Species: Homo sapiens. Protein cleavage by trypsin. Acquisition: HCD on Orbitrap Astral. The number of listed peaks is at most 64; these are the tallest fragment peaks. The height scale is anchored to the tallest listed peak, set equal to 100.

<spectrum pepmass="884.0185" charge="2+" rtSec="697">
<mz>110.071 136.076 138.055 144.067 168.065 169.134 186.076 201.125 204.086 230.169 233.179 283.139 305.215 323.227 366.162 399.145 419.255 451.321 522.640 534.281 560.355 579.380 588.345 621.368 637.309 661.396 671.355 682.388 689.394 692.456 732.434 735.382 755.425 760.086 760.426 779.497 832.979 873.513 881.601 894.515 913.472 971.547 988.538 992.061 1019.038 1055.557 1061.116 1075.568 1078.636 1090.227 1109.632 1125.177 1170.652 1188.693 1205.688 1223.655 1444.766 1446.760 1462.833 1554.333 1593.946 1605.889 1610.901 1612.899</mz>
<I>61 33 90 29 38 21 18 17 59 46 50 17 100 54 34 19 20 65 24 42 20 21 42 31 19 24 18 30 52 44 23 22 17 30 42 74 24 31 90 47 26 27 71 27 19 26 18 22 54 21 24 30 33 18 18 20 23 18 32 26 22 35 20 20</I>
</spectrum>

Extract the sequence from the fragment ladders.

The precursor is at m/z 884.0185, its charge is 2+, and its neutral mass is 1766.022 Da.

y-ion ladder, read starting at the C-terminus, from H2O plus a proton (19.018):
y1 451.321: +432.303 = K(+304.21)
y2 579.380: +128.059 = Q
y3 692.456: +113.076 = L/I
y4 779.497: +87.041 = S
y5 894.515: +115.018 = D
y7 1078.636: +184.121 = perhaps A + L/I (order unknown)
Interval from the last y ion to the full peptide (MH+): 688.39 = a stretch of undetermined residues

b ladder from the N-terminus, baseline proton = 1.007:
b2 588.345: +587.338 = perhaps P + W, after taking off the terminal +304.21 (order unknown)
b3 689.394: +101.049 = T
b4 760.426: +71.032 = A
b5 873.513: +113.087 = L/I
b6 988.538: +115.025 = D
b7 1075.568: +87.030 = S
The whole peptide (MH+ - H2O) lies 673.45 above the last b ion, matching a stretch of undetermined residues

Reading, N- to C-terminus: [gap 587.338]TALDSLQK[TMTpro] (unresolved stretches are given as masses). L is written for L/I.

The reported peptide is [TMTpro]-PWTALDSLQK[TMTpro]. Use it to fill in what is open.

[TMTpro]-PW accounts for the 587.338 gap (calc. 587.339).
The peptide's calculated mass is 1766.022 Da.

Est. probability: 99%
Fragment annotation:
| m/z | ion |
|---|---|
| 305.215 | tag ion |
| 451.321 | y1 |
| 560.355 | a2 |
| 579.380 | y2 |
| 588.345 | b2 |
| 661.396 | a3 |
| 689.394 | b3 |
| 692.456 | y3 |
| 732.434 | a4 |
| 760.426 | b4 |
| 779.497 | y4 |
| 873.513 | b5 |
| 894.515 | y5 |
| 988.538 | b6 |
| 1075.568 | b7 |
| 1078.636 | y7 |
| 1170.652 | b8-18 |